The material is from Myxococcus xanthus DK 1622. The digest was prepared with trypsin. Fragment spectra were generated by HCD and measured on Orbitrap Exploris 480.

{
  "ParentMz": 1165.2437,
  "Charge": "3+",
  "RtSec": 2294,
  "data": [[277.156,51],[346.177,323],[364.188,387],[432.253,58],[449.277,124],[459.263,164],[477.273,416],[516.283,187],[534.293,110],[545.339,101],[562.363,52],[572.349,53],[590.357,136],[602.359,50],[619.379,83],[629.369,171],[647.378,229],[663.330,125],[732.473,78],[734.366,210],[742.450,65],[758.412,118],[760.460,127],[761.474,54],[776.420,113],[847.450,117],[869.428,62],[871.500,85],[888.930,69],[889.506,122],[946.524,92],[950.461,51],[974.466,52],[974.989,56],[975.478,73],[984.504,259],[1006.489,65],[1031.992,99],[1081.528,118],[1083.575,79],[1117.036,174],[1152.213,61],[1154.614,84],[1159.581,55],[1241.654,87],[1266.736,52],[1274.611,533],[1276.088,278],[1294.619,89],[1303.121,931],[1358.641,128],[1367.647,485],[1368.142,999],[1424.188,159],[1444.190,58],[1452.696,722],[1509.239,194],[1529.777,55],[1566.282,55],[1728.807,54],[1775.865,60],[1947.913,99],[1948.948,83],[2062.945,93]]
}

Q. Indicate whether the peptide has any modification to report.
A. Yes. Reportable: carbamidomethylation on C18 and carbamidomethylation on C29.

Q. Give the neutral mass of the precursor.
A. 3492.709 Da; that is (m/z − 1.00728) times 3.

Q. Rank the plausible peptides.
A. LSYLLGLEGPSMAVDTAC[Carbamidomethyl]SSSLSAVHLAC[Carbamidomethyl]QSLR (98%)

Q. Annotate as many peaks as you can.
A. int. YL = 277.156 | b3-18 = 346.177 | b3 = 364.188 | a4 = 449.277 | b4-18 = 459.263 | b4 = 477.273 | a5 = 562.363 | b5-18 = 572.349 | b5 = 590.357 | b6-18 = 629.369 | b6 = 647.378 | y5 = 663.330 | a7 = 732.473 | y6 = 734.366 | b7-18 = 742.450 | b7 = 760.460 | y7 = 847.450 | b8-18 = 871.500 | b8 = 889.506 | b9 = 946.524 | y18(2+) = 974.466 | y8 = 984.504 | y19(2+) = 1031.992 | y20(2+) = 1081.528 | y9 = 1083.575 | y21(2+) = 1117.036 | y10 = 1154.614 | precursor-17(3+) = 1159.581 | y11 = 1241.654 | y24(2+) = 1274.611 | y25-17(2+) = 1294.619 | y25(2+) = 1303.121 | y26-18(2+) = 1358.641 | y26(2+) = 1367.647 | y26(2+) isotope = 1368.142 | y27(2+) = 1424.188 | y28-17(2+) = 1444.190 | y28(2+) = 1452.696 | y29(2+) = 1509.239 | y16 = 1775.865 | y19 = 2062.945